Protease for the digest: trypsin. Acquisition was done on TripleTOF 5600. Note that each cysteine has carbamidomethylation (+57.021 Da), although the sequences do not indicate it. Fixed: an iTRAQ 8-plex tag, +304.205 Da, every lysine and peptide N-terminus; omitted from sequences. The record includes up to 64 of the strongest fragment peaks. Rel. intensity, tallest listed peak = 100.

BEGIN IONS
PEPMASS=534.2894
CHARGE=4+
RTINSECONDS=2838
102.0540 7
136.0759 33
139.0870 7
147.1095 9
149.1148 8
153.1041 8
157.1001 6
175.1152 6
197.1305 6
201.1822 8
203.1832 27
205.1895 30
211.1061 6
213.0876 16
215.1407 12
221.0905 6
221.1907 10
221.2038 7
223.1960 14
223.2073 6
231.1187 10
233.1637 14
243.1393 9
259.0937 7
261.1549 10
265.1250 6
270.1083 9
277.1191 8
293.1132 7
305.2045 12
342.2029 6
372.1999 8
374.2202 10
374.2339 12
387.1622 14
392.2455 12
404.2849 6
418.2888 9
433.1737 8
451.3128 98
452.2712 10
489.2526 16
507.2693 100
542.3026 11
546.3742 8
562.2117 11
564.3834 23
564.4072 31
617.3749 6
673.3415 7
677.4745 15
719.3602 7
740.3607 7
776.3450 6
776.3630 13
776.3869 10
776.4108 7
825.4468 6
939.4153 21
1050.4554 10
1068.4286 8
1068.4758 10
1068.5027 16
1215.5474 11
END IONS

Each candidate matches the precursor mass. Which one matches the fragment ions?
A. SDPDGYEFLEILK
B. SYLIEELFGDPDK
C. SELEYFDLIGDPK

The answer is A.

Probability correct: 0.99
Fragment assignments: Imm-E at 102.0540, Imm-Y at 136.0759, int DP at 213.0876, int GY at 221.0905, int PDG at 270.1083, int EF at 277.1191, int YE at 293.1132, b1 at 392.2455, int PDGY at 433.1737, y1 at 451.3128, b2-H2O at 489.2526, b2 at 507.2693, int PDGYE at 562.2117, y2 at 564.4072, y3 at 677.4745, b4 at 719.3602, b5 at 776.3630, b7-H2O at 1050.4554, b7 at 1068.4758, b8 at 1215.5474